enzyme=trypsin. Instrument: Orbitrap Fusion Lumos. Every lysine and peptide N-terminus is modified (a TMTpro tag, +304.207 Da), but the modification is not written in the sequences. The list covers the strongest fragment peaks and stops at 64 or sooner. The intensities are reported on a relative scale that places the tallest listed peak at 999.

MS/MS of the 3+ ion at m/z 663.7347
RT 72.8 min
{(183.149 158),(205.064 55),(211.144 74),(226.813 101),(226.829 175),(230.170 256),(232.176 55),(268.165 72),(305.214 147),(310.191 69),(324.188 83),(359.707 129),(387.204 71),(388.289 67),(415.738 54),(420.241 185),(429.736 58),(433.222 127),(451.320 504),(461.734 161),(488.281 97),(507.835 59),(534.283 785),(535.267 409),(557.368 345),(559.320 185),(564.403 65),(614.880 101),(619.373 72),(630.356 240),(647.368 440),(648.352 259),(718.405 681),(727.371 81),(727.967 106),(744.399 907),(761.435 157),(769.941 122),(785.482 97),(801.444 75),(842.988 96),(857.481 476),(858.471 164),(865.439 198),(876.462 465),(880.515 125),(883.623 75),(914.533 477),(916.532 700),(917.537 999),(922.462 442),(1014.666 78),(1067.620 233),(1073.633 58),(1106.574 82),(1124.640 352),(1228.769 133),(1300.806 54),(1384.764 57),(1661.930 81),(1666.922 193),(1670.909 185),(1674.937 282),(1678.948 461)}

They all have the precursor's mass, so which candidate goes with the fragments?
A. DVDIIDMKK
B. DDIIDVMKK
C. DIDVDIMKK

Choice B, DDIIDVMKK. For the b and y ions, the match counts are 8 for A, 16 for B and 9 for C.

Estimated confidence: 0.99
Labelled peaks:
intact tag	305.214
b1+	420.241
y1+	451.320
y3++	507.835
b2+	535.267
y4++	557.368
y5++	614.880
b3+	648.352
y7++	727.967
b4+	761.435
b8++	769.941
y8++	785.482
b5+	876.462
y2+	883.623
y3+	1014.666
b7+	1106.574
y5+	1228.769
Likely co-fragmented peptide: NDIAM[+15.9949]GPLINAAALER (3+), giving y4+ 488.281, b2+ 534.283, y5+ 559.320, y6+ 630.356, b3+ 647.368, b4+ 718.405, y7+ 744.399, y8+ 857.481, b5+ 865.439, b6+ 922.462, y10+ 1067.620, y11+ 1124.640